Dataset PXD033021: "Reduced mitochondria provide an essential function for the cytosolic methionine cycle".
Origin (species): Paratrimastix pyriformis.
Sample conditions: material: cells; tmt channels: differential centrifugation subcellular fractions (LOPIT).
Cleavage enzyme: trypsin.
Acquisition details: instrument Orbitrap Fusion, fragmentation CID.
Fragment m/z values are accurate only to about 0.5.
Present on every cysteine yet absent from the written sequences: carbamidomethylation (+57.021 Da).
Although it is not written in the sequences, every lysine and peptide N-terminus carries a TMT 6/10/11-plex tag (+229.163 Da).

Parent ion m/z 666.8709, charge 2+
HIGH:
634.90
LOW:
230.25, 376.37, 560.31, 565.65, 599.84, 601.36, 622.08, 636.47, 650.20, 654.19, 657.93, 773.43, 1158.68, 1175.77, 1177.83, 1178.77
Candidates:
#1 GLCPGM(ox)LAIR 60%
#2 TGATATSPELR 5%
Measured neutral mass: 1331.727 Da
Labelled peaks (first sequence): 560.31 (b3+), 601.36 (y5-H2O+), 657.93 (precursor-H2O++), 773.43 (y7+), 1158.68 (b9+)